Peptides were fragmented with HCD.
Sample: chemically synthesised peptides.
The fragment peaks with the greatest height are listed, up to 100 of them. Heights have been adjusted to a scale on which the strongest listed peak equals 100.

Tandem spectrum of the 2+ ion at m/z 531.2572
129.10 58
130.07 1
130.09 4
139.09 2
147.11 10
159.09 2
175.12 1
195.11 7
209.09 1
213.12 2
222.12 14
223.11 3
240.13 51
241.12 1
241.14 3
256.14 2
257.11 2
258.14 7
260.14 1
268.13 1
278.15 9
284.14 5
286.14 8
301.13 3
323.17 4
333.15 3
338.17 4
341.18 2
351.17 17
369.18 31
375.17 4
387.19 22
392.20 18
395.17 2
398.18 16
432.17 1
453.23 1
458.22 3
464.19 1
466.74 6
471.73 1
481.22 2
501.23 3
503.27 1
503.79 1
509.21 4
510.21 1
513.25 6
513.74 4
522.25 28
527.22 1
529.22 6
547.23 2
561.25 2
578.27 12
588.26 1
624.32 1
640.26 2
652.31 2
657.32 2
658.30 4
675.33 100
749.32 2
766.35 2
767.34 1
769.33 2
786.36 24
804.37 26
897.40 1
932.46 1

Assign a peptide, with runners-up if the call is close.
EKEPWNMK
Reliability: 99%
Lower-ranked matches: nothing close

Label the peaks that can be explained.
147.11 y1 +K | 278.15 y2 +M | 392.20 y3 +N | 578.27 y4 +W | 675.33 y5 +P | 338.17 y5++ | 804.37 y6 +E | 932.46 y7 +K | 466.74 y7++ | 258.14 b2 +EK | 387.19 b3 +E | 129.10 y1-H2O | 130.09 y1-NH3 | 260.14 y2-H2O | 375.17 y3-NH3 | 561.25 y4-NH3 | 658.30 y5-NH3 | 786.36 y6-H2O | 458.22 y7-NH3++ | 240.13 b2-H2O | 241.12 b2-NH3 | 369.18 b3-H2O | 652.31 b5-H2O | 766.35 b6-H2O | 767.34 b6-NH3 | 897.40 b7-H2O | 522.25 p-H2O++ | 256.14 int. PW-CO | 284.14 int. PW | 301.13 int. WN | 398.18 int. PWN | 432.17 int. WNM | 527.22 int. EPWN | 529.22 int. PWNM | 159.09 imm. W